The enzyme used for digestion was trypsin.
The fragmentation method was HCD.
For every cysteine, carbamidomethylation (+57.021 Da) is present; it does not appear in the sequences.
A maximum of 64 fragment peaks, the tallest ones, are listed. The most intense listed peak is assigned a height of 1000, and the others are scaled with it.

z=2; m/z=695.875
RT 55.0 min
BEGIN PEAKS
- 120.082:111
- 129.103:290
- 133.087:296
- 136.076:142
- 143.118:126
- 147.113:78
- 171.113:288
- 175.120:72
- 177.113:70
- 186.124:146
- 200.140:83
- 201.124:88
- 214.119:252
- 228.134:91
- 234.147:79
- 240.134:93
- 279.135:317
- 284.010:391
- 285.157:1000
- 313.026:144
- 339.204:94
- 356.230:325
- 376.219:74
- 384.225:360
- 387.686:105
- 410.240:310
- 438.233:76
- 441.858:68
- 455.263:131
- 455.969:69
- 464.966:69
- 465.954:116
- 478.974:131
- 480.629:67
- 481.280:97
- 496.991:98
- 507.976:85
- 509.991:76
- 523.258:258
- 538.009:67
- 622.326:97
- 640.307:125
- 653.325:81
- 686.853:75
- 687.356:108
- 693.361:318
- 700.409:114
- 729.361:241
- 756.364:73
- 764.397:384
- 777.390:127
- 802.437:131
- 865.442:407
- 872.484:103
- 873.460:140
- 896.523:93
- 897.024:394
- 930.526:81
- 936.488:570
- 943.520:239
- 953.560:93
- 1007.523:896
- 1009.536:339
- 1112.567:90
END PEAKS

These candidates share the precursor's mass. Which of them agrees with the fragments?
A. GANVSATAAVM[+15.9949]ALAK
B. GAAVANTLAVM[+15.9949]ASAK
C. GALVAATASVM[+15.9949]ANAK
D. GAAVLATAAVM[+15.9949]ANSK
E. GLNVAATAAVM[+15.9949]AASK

Answer: E (GLNVAATAAVM[+15.9949]AASK). b and y ions that find a matching peak: 1 for A, 5 for B, 1 for C, 2 for D and 14 for E.

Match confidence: 0.99
Assigned peaks:
y1-H2O 129.103
a2 143.118
y1 147.113
b2 171.113
internal NV-CO 186.124
internal LN-CO 200.140
internal NV 214.119
internal LN 228.134
y2 234.147
b3 285.157
a4 356.230
y4 376.219
b4 384.225
b5-NH3 438.233
b5 455.263
y5 523.258
y6 622.326
p-NH3 2+ 687.356
y7 693.361
y8 764.397
y9 865.442
y10-CH4SO 872.484
y10 936.488
y11-CH4SO 943.520
y11 1007.523